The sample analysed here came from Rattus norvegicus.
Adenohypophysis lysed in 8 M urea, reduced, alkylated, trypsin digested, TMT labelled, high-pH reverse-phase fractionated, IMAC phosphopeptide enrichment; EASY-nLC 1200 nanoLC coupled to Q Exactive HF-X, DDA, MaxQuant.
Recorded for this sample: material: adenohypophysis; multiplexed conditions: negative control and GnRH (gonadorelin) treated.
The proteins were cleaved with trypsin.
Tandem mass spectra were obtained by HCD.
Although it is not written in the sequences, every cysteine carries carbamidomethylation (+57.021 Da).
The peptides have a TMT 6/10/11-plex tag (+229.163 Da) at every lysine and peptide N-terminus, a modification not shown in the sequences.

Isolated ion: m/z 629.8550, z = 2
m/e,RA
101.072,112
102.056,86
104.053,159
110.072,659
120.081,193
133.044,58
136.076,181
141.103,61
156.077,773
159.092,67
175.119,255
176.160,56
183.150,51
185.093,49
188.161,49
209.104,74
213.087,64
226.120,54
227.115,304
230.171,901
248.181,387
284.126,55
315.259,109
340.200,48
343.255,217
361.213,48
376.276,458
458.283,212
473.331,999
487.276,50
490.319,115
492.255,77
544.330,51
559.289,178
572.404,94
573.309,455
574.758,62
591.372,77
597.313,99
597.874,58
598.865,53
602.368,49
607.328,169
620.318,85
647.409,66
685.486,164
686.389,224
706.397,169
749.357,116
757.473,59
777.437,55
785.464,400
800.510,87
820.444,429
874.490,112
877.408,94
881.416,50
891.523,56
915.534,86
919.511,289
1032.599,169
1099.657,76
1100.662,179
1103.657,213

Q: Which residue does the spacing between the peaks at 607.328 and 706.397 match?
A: The interval measures 99.069 and matches valine (V), residue mass 99.068.

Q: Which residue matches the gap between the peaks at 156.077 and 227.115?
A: The residue matching the gap of 71.038 is alanine (A), residue mass 71.037.

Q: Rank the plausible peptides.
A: TFEVNVLAH, 99%

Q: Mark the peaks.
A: 156.077 [y1], 227.115 [y2], 340.200 [y3], 607.328 [b3], 706.397 [b4], 820.444 [b5], 919.511 [b6], 1032.599 [b7], 209.104 [y2-H2O], 102.056 [E immonium], 110.072 [H immonium], 120.081 [F immonium], 230.171 [whole tag]

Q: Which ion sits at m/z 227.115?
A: At m/z 227.115 the ion is y2, which denotes the last 2 residues (AH), charge 1+.

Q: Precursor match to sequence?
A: The theoretical value, m/z 629.8533, yields a relative error of +2.7 ppm.

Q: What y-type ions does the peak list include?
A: y1, y2 and y3.

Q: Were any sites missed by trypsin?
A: None.